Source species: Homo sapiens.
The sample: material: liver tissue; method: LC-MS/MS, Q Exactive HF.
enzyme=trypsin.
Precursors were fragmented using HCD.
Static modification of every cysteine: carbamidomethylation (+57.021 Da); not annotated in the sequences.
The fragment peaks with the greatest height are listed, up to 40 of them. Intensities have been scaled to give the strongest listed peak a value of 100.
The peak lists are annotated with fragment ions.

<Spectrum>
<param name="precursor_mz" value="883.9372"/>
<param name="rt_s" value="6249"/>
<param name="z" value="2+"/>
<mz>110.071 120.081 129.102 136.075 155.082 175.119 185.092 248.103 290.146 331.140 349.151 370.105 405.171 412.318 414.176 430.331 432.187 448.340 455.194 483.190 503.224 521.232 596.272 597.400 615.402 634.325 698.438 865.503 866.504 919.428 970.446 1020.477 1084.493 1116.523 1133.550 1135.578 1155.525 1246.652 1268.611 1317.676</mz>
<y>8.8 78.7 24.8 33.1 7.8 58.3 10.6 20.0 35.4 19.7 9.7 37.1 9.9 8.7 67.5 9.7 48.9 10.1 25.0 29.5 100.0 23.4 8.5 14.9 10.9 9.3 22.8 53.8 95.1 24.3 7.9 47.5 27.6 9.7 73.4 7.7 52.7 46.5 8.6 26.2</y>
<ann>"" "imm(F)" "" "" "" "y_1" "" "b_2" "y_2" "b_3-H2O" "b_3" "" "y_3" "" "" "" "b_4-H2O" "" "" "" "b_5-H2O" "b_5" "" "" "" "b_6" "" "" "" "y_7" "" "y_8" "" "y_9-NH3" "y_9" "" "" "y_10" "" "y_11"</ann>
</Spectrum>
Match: (carb)-GFTTAILTNTWLDDR (firm, 99%)
PTMs: carbamylation on the N-terminus
Formula: C78H119N21O26
Share of listed intensity explained: 52%
Cleavages seen: 10 of 14
Observed mass: 1765.860 Da